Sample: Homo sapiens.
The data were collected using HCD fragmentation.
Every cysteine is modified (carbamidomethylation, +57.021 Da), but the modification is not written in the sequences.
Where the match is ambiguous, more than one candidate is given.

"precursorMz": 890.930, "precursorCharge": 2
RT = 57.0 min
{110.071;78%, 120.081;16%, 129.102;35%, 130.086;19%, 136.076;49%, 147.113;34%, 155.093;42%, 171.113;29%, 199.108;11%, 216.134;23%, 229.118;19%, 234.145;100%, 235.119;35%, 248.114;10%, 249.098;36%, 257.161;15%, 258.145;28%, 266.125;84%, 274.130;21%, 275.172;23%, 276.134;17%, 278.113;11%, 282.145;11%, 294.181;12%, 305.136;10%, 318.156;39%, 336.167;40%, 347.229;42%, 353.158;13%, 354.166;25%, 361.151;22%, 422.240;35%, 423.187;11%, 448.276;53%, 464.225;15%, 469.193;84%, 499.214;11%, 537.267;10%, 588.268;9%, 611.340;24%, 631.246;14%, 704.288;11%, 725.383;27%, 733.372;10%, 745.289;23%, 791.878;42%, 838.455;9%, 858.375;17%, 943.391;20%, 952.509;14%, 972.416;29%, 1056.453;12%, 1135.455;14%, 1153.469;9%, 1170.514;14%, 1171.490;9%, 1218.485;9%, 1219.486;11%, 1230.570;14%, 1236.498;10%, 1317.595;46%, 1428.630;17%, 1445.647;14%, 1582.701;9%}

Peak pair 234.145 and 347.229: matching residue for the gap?
A residue mass of 113.084, that of leucine or isoleucine (L/I), matches the observed gap of 113.084.

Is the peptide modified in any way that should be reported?
Nope.

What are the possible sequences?
TPHQSYDNLNYTLSK
How sure: almost certain

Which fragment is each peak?
y1	147.11
y2	234.15
y3	347.23
y4	448.28
y5	611.34
y6	725.38
y8	952.51
y13(2+)	791.88
b2	199.11
b3	336.17
b4	464.23
b8	943.39
b10	1170.51
y1-H2O	129.10
y1-NH3	130.09
y2-H2O	216.13
b3-H2O	318.16
a2	171.11
int(PH)	235.12
int(HQ)	266.13
int(NY)	278.11
int(HQS)	353.16
imm. H	110.07
imm. Y	136.08

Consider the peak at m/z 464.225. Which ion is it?
Ion: b4. m/z: 464.225. Corresponds to the first 4 residues (TPHQ), charge 1+.

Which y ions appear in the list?
y1, y2, y3, y4, y5, y6, y8 and y13.

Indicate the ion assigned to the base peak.
The ion observed at m/z 234.145 is y2. It represents the last 2 residues (SK), charge 1+.

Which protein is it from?
3 beta-hydroxysteroid dehydrogenase/Delta 5-->4-isomerase type 1 (HSD3B1, P14060), residues 260 to 274.